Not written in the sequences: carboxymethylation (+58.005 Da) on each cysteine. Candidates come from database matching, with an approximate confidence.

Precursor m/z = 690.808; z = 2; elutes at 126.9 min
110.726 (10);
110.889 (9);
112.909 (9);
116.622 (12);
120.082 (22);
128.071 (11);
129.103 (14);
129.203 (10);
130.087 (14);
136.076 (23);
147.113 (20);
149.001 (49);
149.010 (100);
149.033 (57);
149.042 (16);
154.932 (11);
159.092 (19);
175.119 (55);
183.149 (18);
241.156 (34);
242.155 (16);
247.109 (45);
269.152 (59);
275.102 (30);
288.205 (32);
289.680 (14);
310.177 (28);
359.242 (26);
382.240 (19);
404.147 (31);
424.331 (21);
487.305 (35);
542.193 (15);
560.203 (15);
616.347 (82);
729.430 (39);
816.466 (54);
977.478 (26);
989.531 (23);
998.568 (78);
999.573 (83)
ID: [-17.0265]-QYECSLEQALR
How sure: 99%
Elemental formula: C58H89N15O22S
Calculated mass: 1379.6027 Da
Intensity explained: 37%
Protein: Protein phosphatase Slingshot homolog 3 (SSH3, Q8TE77)
Measured neutral mass: 1379.601 Da
Marked peaks: 136.08 = imm Y; 175.12 = y1; 247.11 = a2; 275.10 = b2; 288.21 = y2; 359.24 = y3; 404.15 = b3; 487.31 = y4; 616.35 = y5; 729.43 = y6; 816.47 = y7; 977.48 = y8

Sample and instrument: Taxonomy: Homo sapiens. BioID proximity labelling in immortalized human podocytes with BirA-tagged RhoA, Rac1 and Cdc42 baits. Baits cover wild-type, nucleotide-free and constitutively active forms to map interactors of each nucleotide state. Sample details: material: immortalized podocytes, streptavidin pulldown; treatment: BioID bait Cdc42; genotype: wild type. Protease: trypsin. Acquisition was done on Orbitrap Fusion.